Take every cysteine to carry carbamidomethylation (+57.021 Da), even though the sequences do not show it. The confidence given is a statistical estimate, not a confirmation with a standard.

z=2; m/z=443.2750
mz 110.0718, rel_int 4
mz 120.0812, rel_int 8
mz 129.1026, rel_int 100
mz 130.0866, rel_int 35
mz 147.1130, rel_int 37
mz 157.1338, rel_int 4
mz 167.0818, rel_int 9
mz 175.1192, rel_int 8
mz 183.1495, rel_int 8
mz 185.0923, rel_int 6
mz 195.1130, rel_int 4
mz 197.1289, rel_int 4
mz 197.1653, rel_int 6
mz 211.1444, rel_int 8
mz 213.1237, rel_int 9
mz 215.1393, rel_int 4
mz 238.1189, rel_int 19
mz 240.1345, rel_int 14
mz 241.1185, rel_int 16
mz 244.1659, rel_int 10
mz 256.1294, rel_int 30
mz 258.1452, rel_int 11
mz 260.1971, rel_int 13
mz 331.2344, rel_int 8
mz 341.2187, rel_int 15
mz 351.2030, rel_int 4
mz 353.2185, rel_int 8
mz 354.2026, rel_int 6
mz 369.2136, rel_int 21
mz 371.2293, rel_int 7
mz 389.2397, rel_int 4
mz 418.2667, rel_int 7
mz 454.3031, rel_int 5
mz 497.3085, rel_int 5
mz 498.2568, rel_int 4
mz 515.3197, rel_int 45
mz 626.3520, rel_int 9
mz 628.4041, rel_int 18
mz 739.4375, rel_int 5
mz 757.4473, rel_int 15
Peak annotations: 129.1026: y1-H2O; 515.3197: y5; 147.1130: y1; 130.0866: y1-NH3; 256.1294: PSA internal; 369.2136: LPSA internal; 238.1189: PSA-H2O internal; 628.4041: y6; 241.1185: b2-NH3; 757.4473: y7; 240.1345: b2-H2O; 260.1971: y2; 258.1452: b2; 167.0818: PS-H2O internal; 626.3520: b6; 183.1495: LP-CO internal; 211.1444: LP internal; 331.2344: y3; 353.2185: b3-H2O; 371.2293: b3; 418.2667: y4; 354.2026: b3-NH3; 185.0923: PS internal; 739.4375: b7; 497.3085: y5-H2O
Top hit: KELPSALK
P(correct): 99%
Mods: none
Formula: C40H72N10O12
Theoretical neutral mass: 884.5331 Da
Error: +2.6 ppm
Explained intensity: 83%
Backbone bonds with an ion: 7 of 7
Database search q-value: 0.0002
From protein: Annexin A2 (Anxa2, P07356)
Position in protein: 81-88
Organism: Mus musculus
Measured neutral mass: 884.535 Da
Order not shown by the fragments: none

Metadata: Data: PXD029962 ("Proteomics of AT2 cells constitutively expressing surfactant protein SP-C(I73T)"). Sampled organism(s): Mus musculus. Peptides were generated by digestion with trypsin. Instrument: Q Exactive HF, HCD.